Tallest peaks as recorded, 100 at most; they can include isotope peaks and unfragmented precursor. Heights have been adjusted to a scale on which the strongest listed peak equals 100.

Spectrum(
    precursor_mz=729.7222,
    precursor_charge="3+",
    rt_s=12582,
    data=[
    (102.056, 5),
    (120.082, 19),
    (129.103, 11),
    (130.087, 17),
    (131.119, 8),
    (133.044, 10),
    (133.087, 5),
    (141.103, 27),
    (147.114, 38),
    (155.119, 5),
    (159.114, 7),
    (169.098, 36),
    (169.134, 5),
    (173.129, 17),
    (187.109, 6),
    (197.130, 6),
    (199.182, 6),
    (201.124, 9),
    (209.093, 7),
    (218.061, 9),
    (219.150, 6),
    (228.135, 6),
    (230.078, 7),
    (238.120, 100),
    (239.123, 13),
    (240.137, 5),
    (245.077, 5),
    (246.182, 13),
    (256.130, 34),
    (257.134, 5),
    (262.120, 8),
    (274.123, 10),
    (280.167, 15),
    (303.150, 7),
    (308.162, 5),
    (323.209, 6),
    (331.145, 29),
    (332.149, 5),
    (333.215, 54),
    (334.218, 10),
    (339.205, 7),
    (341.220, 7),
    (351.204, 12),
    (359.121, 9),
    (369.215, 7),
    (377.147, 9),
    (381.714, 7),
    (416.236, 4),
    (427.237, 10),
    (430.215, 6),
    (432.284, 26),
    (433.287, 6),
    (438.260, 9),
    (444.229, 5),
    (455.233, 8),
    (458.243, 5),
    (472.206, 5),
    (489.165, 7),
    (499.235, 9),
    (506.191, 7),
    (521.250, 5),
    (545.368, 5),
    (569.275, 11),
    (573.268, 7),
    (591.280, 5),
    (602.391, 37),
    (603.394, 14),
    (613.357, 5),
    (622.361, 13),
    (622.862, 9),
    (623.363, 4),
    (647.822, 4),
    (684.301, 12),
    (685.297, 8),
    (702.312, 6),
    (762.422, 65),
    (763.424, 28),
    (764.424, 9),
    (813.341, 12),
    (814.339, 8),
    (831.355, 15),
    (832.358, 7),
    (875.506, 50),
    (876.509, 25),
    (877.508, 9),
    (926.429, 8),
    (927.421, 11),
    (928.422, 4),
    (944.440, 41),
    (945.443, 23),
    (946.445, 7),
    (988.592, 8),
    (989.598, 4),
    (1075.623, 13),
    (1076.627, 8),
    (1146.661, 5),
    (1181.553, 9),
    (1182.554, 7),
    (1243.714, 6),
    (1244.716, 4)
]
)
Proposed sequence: EPVFNDELPASILC(cam)GIVSVK
Confidence: 99%
Alternatives: nothing close
Chemical formula: C98H159N23O31S
Calculated mass: 2186.1293 Da
Explained intensity: 89%
Organism: Homo sapiens
Measured neutral mass: 2186.145 Da
Residues whose order the peaks leave open: E1-D6
Ion assignments:
147.114: y1
246.182: y2
333.215: y3
432.284: y4
545.368: y5
602.391: y6
762.422: y7
381.714: y7^2+
875.506: y8
438.260: y8^2+
988.592: y9
1075.623: y10
1146.661: y11
1243.714: y12
622.361: y12^2+
702.312: b6
831.355: b7
944.440: b8
129.103: y1-H2O
130.087: y1-NH3
613.357: y12-H2O^2+
209.093: b2-H2O
308.162: b3-H2O
455.233: b4-H2O
569.275: b5-H2O
684.301: b6-H2O
813.341: b7-H2O
926.429: b8-H2O
927.421: b8-NH3
1181.553: b11-H2O
102.056: a1
141.103: int PA-CO
159.114: int VS-CO
169.098: int PA
169.134: int PV-CO
173.129: int SI-CO
187.109: int VS
197.130: int PV
201.124: int SI
218.061: int C(cam)G
230.078: int ND
238.120: int PAS-H2O
245.077: int DE
256.130: int PAS
262.120: int FN
274.123: int LC(cam)
331.145: int LC(cam)G
359.121: int NDE
369.215: int LPAS
377.147: int FND
430.215: int C(cam)GIV
444.229: int ILC(cam)G
458.243: int PVFN
472.206: int NDEL
506.191: int FNDE
573.268: int PVFND
120.082: F immonium
133.044: C(cam) immonium
239.123: int PAS-H2O isotope
257.134: int PAS isotope
332.149: int LC(cam)G isotope
334.218: y3 isotope
433.287: y4 isotope
603.394: y6 isotope
622.862: y12^2+ isotope
623.363: y12^2+ 2nd isotope
763.424: y7 isotope
764.424: y7 2nd isotope
814.339: b7-H2O isotope
832.358: b7 isotope
876.509: y8 isotope
877.508: y8 2nd isotope
928.422: b8-NH3 isotope
945.443: b8 isotope
946.445: b8 2nd isotope
989.598: y9 isotope
1076.627: y10 isotope
1182.554: b11-H2O isotope
1244.716: y12 isotope

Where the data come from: Biological source: Homo sapiens. Recorded for this sample: method: Q Exactive, LC-MS/MS. The proteins were cleaved with trypsin. Note that fragmentation was by HCD.